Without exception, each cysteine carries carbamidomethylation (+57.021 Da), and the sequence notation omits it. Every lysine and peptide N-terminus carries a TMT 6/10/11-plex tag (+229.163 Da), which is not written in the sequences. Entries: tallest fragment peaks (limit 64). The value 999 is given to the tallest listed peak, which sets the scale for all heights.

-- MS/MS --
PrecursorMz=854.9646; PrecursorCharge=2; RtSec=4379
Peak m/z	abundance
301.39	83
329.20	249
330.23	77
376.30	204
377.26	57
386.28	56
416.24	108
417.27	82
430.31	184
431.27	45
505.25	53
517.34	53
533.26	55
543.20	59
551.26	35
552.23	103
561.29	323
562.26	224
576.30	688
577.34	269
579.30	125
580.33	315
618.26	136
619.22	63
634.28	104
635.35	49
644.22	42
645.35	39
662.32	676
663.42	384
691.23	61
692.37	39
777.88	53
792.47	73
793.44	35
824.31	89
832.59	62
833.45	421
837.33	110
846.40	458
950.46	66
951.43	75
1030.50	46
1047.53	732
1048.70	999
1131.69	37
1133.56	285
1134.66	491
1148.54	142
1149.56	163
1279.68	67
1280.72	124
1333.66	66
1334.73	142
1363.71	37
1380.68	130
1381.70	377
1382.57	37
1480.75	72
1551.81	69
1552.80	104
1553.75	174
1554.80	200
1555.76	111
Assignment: VTMTPGTTDAEK (99%)
Calculated mass: 1707.9119 Da
Mass error: +1.6 ppm
Explained intensity: 50%
Cleavages seen: 9 of 11
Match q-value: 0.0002
From protein: peptidylprolyl isomerase (PAPYR_7939, A0ABQ8UD62)
Residues: 108-119
Taxon: Paratrimastix pyriformis
Measured neutral mass: 1707.915 Da
Residues the ladder does not order: G6-T7, T8-D9
Matched peaks: 1047.53 is y8, 576.30 is y3, 662.32 is b4, 846.40 is p-H2O(2+), 663.42 is b4 isotope, 561.29 is b3, 1133.56 is b9, 577.34 is y3 isotope, 329.20 is b1, 376.30 is y1, 430.31 is b2, 1148.54 is y9, 1380.68 is y11, 634.28 is a4, 792.47 is y5, 1279.68 is y10, 1333.66 is b11, 950.46 is y7, 543.20 is b3-H2O, 377.26 is y1 isotope, 533.26 is a3, 505.25 is y2, 1030.50 is y8-NH3, 431.27 is b2 isotope, 644.22 is b4-H2O, 1131.69 is y9-NH3, 1363.71 is y11-NH3, 793.44 is y5 isotope

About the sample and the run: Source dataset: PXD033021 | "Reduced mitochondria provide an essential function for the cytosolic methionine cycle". Species of origin: Paratrimastix pyriformis. Conditions of this sample: material: cells; tmt channels: differential centrifugation subcellular fractions (LOPIT). The protease used was trypsin. MS instrument: Orbitrap Fusion | fragmentation: CID. Fragment masses are of low resolution, good to about 0.5 m/z.